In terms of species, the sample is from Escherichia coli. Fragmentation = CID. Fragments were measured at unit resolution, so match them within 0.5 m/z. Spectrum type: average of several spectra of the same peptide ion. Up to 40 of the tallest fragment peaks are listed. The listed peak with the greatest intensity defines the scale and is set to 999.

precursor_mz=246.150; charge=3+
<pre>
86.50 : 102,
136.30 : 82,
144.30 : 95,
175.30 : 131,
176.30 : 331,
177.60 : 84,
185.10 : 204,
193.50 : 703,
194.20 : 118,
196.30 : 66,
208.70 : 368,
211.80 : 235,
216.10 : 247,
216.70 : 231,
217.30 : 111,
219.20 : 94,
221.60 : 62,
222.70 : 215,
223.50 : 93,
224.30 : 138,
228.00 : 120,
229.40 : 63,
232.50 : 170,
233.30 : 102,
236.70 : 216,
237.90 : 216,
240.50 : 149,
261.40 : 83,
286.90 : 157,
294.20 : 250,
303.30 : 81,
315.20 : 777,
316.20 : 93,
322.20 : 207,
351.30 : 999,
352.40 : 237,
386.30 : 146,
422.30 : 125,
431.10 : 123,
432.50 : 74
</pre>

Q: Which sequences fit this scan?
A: KSVAGFK (confidence 0.85)

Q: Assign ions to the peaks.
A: 351.30 = y3, 315.20 = b3, 193.50 = b4++, 176.30 = y3++, 294.20 = y2, 216.10 = b2, 352.40 = y3 isotope, 211.80 = y4++, 386.30 = b4, 422.30 = y4, 261.40 = y5++

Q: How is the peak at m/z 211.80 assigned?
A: m/z 211.80 is identified as y4++, representing the last 4 residues (AGFK), charge 2+.

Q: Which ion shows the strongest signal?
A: m/z 351.30: y3, the last 3 residues (GFK), charge 1+.

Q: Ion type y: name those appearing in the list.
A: y2, y3, y4 and y5.

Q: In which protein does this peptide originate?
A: Large ribosomal subunit protein uL5 (rplE, P62399), residues 72 to 78.